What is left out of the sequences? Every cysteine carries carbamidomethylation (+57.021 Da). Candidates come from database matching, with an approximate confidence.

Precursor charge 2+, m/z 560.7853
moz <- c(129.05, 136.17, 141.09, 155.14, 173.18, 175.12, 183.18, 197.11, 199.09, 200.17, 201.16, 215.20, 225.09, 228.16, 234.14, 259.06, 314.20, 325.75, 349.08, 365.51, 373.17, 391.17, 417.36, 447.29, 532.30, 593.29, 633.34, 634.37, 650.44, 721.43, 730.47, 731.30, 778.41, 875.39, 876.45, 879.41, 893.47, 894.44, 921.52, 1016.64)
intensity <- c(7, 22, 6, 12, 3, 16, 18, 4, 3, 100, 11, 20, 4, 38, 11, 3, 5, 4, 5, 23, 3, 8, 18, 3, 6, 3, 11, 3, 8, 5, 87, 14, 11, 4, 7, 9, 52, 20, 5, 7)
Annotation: y1 = 175.12; y3 = 417.36; y4 = 532.30; y5 = 633.34; y6 = 730.47; y7 = 893.47; y7²⁺ = 447.29; b2 = 228.16; b3 = 391.17; y7-H2O = 875.39; y7-NH3 = 876.45; b3-H2O = 373.17; a2 = 200.17; Imm-Y = 136.17; y5+i = 634.37; y6+i = 731.30; y7+i = 894.44
First choice: NIYPTDIER
Reliability: almost certain
Modifications: none; Molecular formula: C49H77N13O17; Theoretical neutral mass: 1119.5560 Da; Precursor mass error: +0.0 ppm; Explained intensity: 69%; Bond coverage: 6 of 8; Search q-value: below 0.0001; Protein match: Putative ligase MSMEG_5435/MSMEI_5285 (MSMEG_5435, A0R3D6); Order not shown by the fragments: N1-I2, I7-E8

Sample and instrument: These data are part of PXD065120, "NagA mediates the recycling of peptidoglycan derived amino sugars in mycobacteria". Taxon: Mycolicibacterium smegmatis. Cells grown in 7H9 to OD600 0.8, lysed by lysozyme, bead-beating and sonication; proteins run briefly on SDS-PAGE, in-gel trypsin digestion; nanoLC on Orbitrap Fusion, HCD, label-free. The sample: material: whole cells; medium: Middlebrook 7H9; time: mid-exponential phase (OD600 0.8); genotype: wild type. Protein digestion was performed with trypsin. Tandem mass spectra were obtained on Orbitrap Fusion. Fragment m/z values are accurate only to about 0.5.